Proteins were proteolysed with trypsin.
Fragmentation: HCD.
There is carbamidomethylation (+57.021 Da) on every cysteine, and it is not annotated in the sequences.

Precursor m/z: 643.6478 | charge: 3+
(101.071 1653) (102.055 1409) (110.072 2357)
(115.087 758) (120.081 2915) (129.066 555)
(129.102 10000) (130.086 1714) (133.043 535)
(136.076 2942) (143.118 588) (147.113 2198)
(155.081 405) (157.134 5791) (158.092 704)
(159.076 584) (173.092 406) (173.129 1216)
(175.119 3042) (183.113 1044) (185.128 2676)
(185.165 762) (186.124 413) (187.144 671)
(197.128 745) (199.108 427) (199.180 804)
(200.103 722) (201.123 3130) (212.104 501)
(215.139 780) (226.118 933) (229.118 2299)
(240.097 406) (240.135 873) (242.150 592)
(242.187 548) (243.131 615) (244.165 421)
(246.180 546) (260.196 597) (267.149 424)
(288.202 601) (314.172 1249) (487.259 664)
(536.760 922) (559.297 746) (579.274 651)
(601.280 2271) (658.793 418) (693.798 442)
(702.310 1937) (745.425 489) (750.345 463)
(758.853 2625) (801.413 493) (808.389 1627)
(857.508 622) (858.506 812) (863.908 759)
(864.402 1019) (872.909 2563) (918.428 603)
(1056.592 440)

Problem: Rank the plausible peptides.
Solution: {"AIEVLSDEHAREMCLR": "99%"}

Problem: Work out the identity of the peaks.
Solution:
- 175.119: y1
- 288.202: y2
- 579.274: y4
- 536.760: y8^2+
- 601.280: y9^2+
- 658.793: y10^2+
- 702.310: y11^2+
- 758.853: y12^2+
- 808.389: y13^2+
- 872.909: y14^2+
- 185.128: b2
- 314.172: b3
- 158.092: y1-NH3
- 918.428: y7-NH3
- 693.798: y11-NH3^2+
- 750.345: y12-NH3^2+
- 863.908: y14-H2O^2+
- 157.134: a2
- 102.055: Imm-E
- 110.072: Imm-H
- 133.043: Imm-C(cam)
- 864.402: y14-H2O^2+ M+1

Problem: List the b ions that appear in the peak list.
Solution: b2 and b3.

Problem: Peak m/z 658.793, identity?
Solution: Peak m/z 658.793 -> y10^2+: the last 10 residues (DEHAREMCLR), charge 2+.

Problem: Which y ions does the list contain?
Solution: y1, y2, y4, y8, y9, y10, y11, y12, y13 and y14.